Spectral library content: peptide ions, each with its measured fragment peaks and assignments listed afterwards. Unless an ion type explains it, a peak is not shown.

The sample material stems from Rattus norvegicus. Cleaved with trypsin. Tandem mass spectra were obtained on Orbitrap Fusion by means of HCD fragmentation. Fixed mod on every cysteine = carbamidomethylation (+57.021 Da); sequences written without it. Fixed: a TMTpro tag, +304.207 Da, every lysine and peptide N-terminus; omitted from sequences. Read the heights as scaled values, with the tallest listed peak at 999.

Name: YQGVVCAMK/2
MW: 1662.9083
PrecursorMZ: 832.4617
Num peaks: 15
305.214 999 intact tag
440.283 330 a1
451.320 973 y1
468.278 641 b1
582.360 322 y2
596.336 378 b2
653.358 437 b3
653.397 240 y3
724.430 313 a4
752.426 697 b4
813.427 498 y4
851.493 392 b5
912.495 451 y5
1068.585 183 y7
1082.560 211 b7
Conf.: 99%

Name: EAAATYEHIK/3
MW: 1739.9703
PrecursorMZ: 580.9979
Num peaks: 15
136.076 442 immonium Y
305.214 715 intact tag
351.235 200 y3 2+
434.257 185 b1
451.320 999 y1
505.294 180 b2
564.404 553 y2
576.331 379 b3
589.293 127 b8 2+
647.368 421 b4
701.463 191 y3
730.406 241 b5-H2O
748.416 338 b5
911.479 102 b6
1040.521 360 b7
Conf.: 99%

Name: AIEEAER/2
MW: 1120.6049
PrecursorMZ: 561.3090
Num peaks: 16
158.092 154 y1-NH3
175.119 999 y1
201.087 85 EA internal
287.135 89 y2-NH3
304.161 355 y2
305.214 76 intact tag
348.256 62 a1
358.172 68 y3-NH3
375.199 327 y3
376.251 201 b1
489.335 173 b2
504.241 283 y4
618.378 298 b3
746.367 62 y6
747.421 203 b4
818.458 164 b5
Conf.: 85%
Other possibilities: ALEEAER (15%)

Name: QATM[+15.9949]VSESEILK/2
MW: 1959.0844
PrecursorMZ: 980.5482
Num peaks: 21
305.214 322 intact tag
405.278 98 a1
433.273 605 b1
451.320 689 y1
504.310 224 b2
564.404 355 y2
605.358 228 b3
677.488 121 y3
688.395 213 b4-CH4SO
787.463 136 b5-CH4SO
806.530 85 y4
851.461 117 b5
893.562 184 y5
948.550 999 parent-CH4SO 2+
1022.604 85 y6
1109.637 231 y7
1219.614 155 b9-CH4SO
1283.613 102 b9
1332.698 149 b10-CH4SO
1445.779 84 b11-CH4SO
1463.832 85 y11-CH4SO
Conf.: 99%